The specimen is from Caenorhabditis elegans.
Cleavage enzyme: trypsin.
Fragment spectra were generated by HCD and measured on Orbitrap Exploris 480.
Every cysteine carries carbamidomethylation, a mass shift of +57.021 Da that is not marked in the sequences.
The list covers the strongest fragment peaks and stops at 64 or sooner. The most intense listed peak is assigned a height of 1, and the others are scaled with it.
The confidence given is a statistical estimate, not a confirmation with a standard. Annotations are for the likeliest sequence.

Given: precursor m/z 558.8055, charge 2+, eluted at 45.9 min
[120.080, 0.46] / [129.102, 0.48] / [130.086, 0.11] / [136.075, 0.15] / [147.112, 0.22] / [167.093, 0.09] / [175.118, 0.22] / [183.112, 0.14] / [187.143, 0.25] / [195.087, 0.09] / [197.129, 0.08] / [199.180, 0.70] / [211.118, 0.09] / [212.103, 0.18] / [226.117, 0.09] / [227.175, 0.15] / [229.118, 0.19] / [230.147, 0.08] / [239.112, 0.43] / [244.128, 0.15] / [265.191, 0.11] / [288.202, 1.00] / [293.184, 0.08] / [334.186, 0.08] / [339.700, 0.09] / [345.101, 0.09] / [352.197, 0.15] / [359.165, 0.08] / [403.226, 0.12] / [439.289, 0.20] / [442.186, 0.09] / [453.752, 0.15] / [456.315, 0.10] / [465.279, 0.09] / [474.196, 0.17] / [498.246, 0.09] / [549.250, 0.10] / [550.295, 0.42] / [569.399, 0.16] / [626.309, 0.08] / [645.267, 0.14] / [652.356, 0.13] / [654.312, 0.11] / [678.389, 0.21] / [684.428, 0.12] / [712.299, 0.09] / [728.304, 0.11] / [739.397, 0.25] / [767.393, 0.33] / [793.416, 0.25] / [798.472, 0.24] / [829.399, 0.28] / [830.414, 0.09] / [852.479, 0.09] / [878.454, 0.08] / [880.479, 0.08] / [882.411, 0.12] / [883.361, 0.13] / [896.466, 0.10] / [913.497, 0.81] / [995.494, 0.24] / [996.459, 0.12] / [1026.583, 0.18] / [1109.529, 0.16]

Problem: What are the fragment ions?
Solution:
288.202: y2+
120.080: Imm-F
550.295: y4+
829.399: b7+
793.416: y6+
175.118: y1+
678.389: y5+
453.752: y7++
183.112: a2+
403.226: y3+
339.700: y5++

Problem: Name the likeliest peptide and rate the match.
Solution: [Gln->pyro-Glu]-QVLDKFDLR - confident